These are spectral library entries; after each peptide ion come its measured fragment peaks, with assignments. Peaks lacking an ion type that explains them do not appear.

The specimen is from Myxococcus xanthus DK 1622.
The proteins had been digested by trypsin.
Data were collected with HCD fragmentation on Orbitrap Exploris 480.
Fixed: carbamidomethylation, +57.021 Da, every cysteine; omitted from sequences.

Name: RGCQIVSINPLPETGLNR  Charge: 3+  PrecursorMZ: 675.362
308.160 35 b(5)++
315.165 81 internal-SIN
325.189 31 internal-INP
341.220 46 internal-QIV
357.691 39 b(6)++
384.705 38 y(7)-H2O++
392.200 131 b(7)-H2O++
393.709 173 y(7)++
401.204 91 b(7)++
448.742 91 b(8)-H2O++
498.774 35 y(9)++
502.219 28 b(4)
506.257 26 b(9)-NH3++
514.775 56 b(9)++
560.316 73 y(5)
563.297 102 b(10)++
615.304 98 b(5)
696.359 28 b(6)-H2O
714.371 150 b(6)
783.393 110 b(7)-H2O
786.410 999 y(7)
801.402 195 b(7)
899.493 72 y(8)
914.486 108 b(8)
996.547 249 y(9)
1028.531 439 b(9)
1110.599 57 y(10)
1238.680 58 b(11)
Confidence: 0.99

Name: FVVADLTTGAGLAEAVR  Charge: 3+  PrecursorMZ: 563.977
274.190 66 y(2)
286.141 235 internal-VAD
345.223 304 y(3)
346.219 114 b(3)
417.253 78 b(4)
474.267 545 y(4)
532.281 94 b(5)
545.305 999 y(5)
645.368 113 b(6)
658.391 227 y(6)
715.410 769 y(7)
786.443 220 y(8)
825.447 65 y(9)-H2O
843.460 378 y(9)
944.511 213 y(10)
Confidence: 0.99

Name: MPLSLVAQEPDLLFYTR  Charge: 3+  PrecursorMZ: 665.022
326.169 279 internal-PDL
439.232 457 y(3)
512.780 336 y(8)++
586.301 999 y(4)
641.370 365 b(6)
659.341 196 precursor-NH3+++
699.382 483 y(5)
812.474 375 y(6)
927.494 186 y(7)
1024.548 970 y(8)
1153.608 188 y(9)
Confidence: 0.99

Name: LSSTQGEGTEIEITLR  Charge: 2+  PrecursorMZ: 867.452
270.144 106 b(3)-H2O
288.203 72 y(2)
299.135 64 internal-STQ-H2O
317.145 53 internal-STQ
371.193 155 b(4)-H2O
389.253 284 y(3)
404.177 54 internal-SSTQ
499.251 62 b(5)-H2O
502.334 172 y(4)
517.260 85 b(5)
631.379 236 y(5)
664.347 71 y(12)-H2O++
664.846 76 y(12)-NH3++
673.354 66 y(12)++
685.317 47 b(7)-H2O
703.319 44 b(7)
715.370 52 y(13)-NH3++
723.874 46 y(13)++
744.468 170 y(6)
758.389 55 y(14)-H2O++
858.440 83 precursor-H2O++
858.930 101 precursor-NH3++
873.503 195 y(7)
974.550 156 y(8)
1031.573 715 y(9)
1160.613 244 y(10)
1199.628 74 y(11)-H2O
1217.638 999 y(11)
1327.680 37 y(12)-H2O
1328.666 127 y(12)-NH3
1345.697 250 y(12)
1446.736 65 y(13)
1533.770 43 y(14)
Confidence: 0.99